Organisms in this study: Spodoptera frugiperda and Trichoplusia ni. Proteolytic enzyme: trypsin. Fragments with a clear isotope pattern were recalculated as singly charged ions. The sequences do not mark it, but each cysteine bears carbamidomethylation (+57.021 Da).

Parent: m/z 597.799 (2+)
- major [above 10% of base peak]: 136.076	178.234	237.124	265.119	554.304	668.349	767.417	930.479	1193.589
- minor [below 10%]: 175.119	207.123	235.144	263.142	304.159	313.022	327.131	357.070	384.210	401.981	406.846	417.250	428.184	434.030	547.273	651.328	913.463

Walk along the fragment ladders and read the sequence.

The 2+ precursor ion, m/z 597.799, has neutral mass 1193.583 Da.

y-ion ladder, read starting at the C-terminus, from H2O plus a proton (19.018):
y1 175.119: +156.101 = R
y2 304.159: +129.040 = E
y3 417.250: +113.091 = L/I
y4 554.304: +137.054 = H
y5 668.349: +114.045 = N
y6 767.417: +99.068 = V
y7 930.479: +163.062 = Y
Remainder from the last y ion to MH+: 264.11 = a mass that would fit T + Y

Stepping through the b ions from the N-terminus, beginning from a proton (1.007):
b2 265.119: +264.112 = a mass that would fit T + Y
b3 428.184: +163.065 = Y

Partial sequence: [264.112 Da]YVNHLER. L = Leu or Ile.

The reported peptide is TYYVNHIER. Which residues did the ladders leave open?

- TY: calculated 264.111, observed 264.112
The whole peptide comes to 1193.583 Da, against 1193.583 measured.

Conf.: high, 99%
What each peak is:
* 136.076 = imm. Y
* 175.119 = y1
* 237.124 = a2
* 265.119 = b2
* 304.159 = y2
* 384.210 = y6(2+)
* 417.250 = y3
* 428.184 = b3
* 547.273 = y8(2+)
* 554.304 = y4
* 651.328 = y5-NH3
* 668.349 = y5
* 767.417 = y6
* 913.463 = y7-NH3
* 930.479 = y7